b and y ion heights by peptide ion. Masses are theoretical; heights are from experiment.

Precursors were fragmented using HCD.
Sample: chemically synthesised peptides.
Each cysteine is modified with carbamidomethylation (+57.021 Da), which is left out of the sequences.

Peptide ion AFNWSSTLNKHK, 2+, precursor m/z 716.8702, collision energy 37
<pre>
m_z=147.113, int=77, ann=y(1)
m_z=219.113, int=100, ann=b(2)
m_z=284.172, int=67, ann=y(2)
m_z=333.156, int=55, ann=b(3)
m_z=412.267, int=14, ann=y(3)
m_z=526.310, int=19, ann=y(4)
m_z=639.394, int=12, ann=y(5)
m_z=740.441, int=12, ann=y(6)
m_z=827.473, int=29, ann=y(7)
m_z=914.505, int=86, ann=y(8)
m_z=1100.585, int=28, ann=y(9)
</pre>

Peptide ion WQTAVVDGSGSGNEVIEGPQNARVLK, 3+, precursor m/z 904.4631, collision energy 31
<pre>
m_z=147.113, int=14, ann=y(1)
m_z=260.197, int=8, ann=y(2)
m_z=315.145, int=100, ann=b(2)
m_z=359.265, int=6, ann=y(3)
m_z=416.193, int=30, ann=b(3)
m_z=463.283, int=5, ann=y(8)^2
m_z=487.230, int=15, ann=b(4)
m_z=491.793, int=10, ann=y(9)^2
m_z=515.366, int=10, ann=y(4)
m_z=556.315, int=7, ann=y(10)^2
m_z=586.298, int=16, ann=b(5)
m_z=586.404, int=10, ann=y(5)
m_z=612.857, int=2, ann=y(11)^2
m_z=685.367, int=4, ann=b(6)
m_z=700.446, int=9, ann=y(6)
m_z=800.394, int=5, ann=b(7)
m_z=812.444, int=8, ann=y(15)^2
m_z=884.471, int=11, ann=y(17)^2
m_z=925.558, int=24, ann=y(8)
m_z=927.987, int=5, ann=y(18)^2
m_z=956.498, int=33, ann=y(19)^2
m_z=982.579, int=73, ann=y(9)
m_z=1014.011, int=23, ann=y(20)^2
m_z=1063.545, int=30, ann=y(21)^2
m_z=1111.622, int=50, ann=y(10)
m_z=1113.080, int=13, ann=y(22)^2
m_z=1148.598, int=7, ann=y(23)^2
m_z=1224.706, int=39, ann=y(11)
m_z=1323.774, int=12, ann=y(12)
m_z=1452.817, int=5, ann=y(13)
m_z=1623.881, int=4, ann=y(15)
</pre>

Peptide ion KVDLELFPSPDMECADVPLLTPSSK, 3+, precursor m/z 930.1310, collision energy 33
<pre>
m_z=147.113, int=3, ann=y(1)
m_z=228.171, int=1, ann=b(2)
m_z=234.145, int=10, ann=y(2)
m_z=321.177, int=7, ann=y(3)
m_z=343.198, int=3, ann=b(3)
m_z=418.230, int=92, ann=y(4)
m_z=421.753, int=13, ann=y(8)^2
m_z=456.282, int=3, ann=b(4)
m_z=519.277, int=35, ann=y(5)
m_z=585.324, int=10, ann=b(5)
m_z=621.324, int=2, ann=b(11)^2
m_z=632.361, int=17, ann=y(6)
m_z=686.844, int=1, ann=b(12)^2
m_z=698.408, int=24, ann=b(6)
m_z=745.445, int=6, ann=y(7)
m_z=751.366, int=2, ann=b(13)^2
m_z=842.498, int=100, ann=y(8)
m_z=845.477, int=51, ann=b(7)
m_z=880.416, int=3, ann=y(16)^2
m_z=941.567, int=9, ann=y(9)
m_z=972.458, int=2, ann=y(18)^2
m_z=1029.562, int=14, ann=b(9)
m_z=1056.594, int=14, ann=y(10)
m_z=1127.631, int=10, ann=y(11)
m_z=1241.641, int=10, ann=b(11)
m_z=1287.661, int=9, ann=y(12)
m_z=1372.682, int=4, ann=b(12)
m_z=1416.704, int=3, ann=y(13)
m_z=1501.724, int=8, ann=b(13)
m_z=1847.819, int=2, ann=b(16)
</pre>